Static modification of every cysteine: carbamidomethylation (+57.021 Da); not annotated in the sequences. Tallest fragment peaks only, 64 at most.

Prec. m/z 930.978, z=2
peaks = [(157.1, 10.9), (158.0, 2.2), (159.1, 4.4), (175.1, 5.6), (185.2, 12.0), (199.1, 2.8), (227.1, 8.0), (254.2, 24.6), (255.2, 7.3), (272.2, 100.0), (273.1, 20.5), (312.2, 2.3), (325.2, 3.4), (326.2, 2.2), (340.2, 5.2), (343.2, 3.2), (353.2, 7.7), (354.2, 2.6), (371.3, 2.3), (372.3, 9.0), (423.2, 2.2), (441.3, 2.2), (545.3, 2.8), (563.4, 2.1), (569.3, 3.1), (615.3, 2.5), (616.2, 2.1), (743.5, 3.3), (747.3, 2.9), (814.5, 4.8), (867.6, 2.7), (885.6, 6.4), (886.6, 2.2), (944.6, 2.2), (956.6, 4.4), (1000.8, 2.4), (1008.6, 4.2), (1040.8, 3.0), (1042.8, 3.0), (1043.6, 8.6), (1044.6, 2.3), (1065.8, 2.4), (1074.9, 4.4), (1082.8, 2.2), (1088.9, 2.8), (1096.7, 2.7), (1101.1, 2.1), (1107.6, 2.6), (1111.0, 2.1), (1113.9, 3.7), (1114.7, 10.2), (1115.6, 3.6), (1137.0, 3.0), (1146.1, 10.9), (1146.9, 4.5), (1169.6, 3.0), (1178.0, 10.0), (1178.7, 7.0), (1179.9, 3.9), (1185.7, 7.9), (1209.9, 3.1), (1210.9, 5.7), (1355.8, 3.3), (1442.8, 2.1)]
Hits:
1. SAIFSGLAASAAAQNEPQK (prob. 0.99)
Modifications: none | Formula: C80H129N23O28 | Calculated mass: 1859.9377 Da | Intensity explained: 52% | Cleavages seen: 14 of 18 | Protein: Guanylate-binding protein (TGME49_310220, S8G3K6) | Stretches of unproven order: S1-A2, N15-E16, P17-K19
Peak assignments:
b2+ 159.1
b3-H2O+ 254.2
b3+ 272.2
y3+ 372.3
b6-H2O+ 545.3
b6+ 563.4
y5+ 615.3
y6+ 743.5
b8+ 747.3
y7+ 814.5
y8-H2O+ 867.6
y8+ 885.6
y8+ isotope 886.6
y9+ 956.6
y10+ 1043.6
y10+ isotope 1044.6
y11-H2O+ 1096.7
y11+ 1114.7
y11+ isotope 1115.6
y12+ 1185.7
y14+ 1355.8
y15+ 1442.8

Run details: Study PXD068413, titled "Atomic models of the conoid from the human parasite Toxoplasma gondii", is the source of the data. The sample material stems from Toxoplasma gondii. The peptides result from digestion with trypsin. The data come from Orbitrap Eclipse. Fragments were measured at unit resolution, so match them within 0.5 m/z.